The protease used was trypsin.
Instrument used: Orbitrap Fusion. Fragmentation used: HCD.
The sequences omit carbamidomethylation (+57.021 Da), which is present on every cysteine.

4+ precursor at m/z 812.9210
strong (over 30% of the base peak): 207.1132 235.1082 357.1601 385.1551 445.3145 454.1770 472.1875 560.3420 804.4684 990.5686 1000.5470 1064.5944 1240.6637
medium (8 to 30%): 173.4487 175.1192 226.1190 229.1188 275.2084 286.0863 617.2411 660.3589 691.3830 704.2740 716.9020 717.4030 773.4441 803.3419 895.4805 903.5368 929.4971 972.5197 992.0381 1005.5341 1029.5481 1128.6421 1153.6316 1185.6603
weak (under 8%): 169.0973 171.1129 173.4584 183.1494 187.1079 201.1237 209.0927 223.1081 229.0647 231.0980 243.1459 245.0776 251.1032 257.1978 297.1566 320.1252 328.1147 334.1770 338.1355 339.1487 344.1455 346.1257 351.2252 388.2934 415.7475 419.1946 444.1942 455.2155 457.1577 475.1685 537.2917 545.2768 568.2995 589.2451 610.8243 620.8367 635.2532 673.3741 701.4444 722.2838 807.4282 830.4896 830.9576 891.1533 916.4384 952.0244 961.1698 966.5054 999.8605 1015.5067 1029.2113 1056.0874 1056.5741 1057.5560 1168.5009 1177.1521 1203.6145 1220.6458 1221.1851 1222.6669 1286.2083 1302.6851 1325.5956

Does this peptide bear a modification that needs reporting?
No, nothing to report.

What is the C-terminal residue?
Arginine, symbol R.

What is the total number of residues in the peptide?
A total of 28 residues.

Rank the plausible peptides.
#1 YAVEDTEANKKPLEDIIVFNEEGVTIRR (90%)

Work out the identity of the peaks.
175.1192	y1
701.4444	y6
351.2252	y6(2+)
830.4896	y7
415.7475	y7(2+)
537.2917	y9(2+)
1220.6458	y10
610.8243	y10(2+)
660.3589	y11(2+)
716.9020	y12(2+)
773.4441	y13(2+)
830.9576	y14(2+)
895.4805	y15(2+)
952.0244	y16(2+)
1000.5470	y17(2+)
1064.5944	y18(2+)
1128.6421	y19(2+)
1185.6603	y20(2+)
1221.1851	y21(2+)
891.1533	y23(3+)
929.4971	y24(3+)
972.5197	y25(3+)
1005.5341	y26(3+)
1029.2113	y27(3+)
235.1082	b2
334.1770	b3
1203.6145	y10-NH3
1302.6851	y11-NH3
992.0381	y17-NH3(2+)
1056.0874	y18-NH3(2+)
1177.1521	y20-NH3(2+)
207.1132	a2
328.1147	internal-EDT-H2O
344.1455	internal-VED
346.1257	internal-EDT
455.2155	internal-PLED
475.1685	internal-EDTE
568.2995	internal-PLEDI
717.4030	y12(2+) iso1
1029.5481	y27(3+) iso1